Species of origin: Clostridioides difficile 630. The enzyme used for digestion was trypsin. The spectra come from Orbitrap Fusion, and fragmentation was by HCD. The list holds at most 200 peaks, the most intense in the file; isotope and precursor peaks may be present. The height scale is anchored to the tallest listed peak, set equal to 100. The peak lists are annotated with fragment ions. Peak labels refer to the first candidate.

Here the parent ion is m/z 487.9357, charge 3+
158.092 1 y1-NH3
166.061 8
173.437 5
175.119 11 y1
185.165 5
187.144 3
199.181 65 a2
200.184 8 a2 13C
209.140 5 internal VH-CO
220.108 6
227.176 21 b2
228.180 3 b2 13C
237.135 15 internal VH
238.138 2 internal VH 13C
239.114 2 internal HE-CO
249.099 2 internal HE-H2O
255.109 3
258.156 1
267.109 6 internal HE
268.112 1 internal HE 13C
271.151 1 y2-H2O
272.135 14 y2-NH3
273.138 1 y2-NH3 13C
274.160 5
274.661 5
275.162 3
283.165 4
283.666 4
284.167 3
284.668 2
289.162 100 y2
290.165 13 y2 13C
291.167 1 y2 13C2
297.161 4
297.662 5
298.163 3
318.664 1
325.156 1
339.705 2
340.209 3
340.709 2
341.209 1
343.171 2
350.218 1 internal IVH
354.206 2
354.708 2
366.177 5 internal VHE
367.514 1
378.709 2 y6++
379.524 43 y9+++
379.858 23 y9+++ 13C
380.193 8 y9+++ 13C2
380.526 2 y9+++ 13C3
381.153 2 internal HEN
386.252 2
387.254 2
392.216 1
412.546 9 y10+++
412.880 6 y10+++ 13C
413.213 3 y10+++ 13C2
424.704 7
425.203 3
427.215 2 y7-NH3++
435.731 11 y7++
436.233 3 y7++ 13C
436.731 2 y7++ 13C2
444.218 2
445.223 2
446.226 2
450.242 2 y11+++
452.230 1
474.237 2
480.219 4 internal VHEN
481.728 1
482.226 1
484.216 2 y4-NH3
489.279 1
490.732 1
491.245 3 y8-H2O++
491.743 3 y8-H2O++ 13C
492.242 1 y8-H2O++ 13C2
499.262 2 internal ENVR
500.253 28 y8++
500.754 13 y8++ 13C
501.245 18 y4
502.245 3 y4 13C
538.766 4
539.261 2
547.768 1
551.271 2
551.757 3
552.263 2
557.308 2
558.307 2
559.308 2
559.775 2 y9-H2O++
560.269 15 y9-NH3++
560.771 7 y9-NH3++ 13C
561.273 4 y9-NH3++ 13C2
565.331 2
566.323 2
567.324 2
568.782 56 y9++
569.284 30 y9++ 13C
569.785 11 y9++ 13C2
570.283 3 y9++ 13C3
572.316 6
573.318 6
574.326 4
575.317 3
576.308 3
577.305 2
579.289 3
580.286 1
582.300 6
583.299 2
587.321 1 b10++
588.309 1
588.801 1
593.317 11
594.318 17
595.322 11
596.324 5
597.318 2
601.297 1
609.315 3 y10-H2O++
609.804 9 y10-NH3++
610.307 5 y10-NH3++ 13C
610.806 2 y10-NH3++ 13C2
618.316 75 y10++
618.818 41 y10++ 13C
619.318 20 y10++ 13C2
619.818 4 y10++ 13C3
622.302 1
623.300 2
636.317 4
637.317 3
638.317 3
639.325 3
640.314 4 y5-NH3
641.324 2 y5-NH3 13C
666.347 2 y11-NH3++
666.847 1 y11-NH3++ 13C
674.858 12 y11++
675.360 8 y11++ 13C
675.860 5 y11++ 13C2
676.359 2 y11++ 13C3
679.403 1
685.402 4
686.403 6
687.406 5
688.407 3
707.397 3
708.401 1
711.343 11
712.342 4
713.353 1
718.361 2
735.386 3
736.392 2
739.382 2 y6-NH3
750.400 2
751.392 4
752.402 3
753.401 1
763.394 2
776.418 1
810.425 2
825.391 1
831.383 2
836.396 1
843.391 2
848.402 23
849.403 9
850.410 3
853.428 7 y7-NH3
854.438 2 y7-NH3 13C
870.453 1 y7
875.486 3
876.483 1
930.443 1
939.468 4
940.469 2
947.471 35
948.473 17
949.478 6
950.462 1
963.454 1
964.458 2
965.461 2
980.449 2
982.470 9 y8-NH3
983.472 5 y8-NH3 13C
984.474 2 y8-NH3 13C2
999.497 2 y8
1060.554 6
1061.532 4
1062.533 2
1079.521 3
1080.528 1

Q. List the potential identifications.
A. LIVHENVRPDNR (very strong)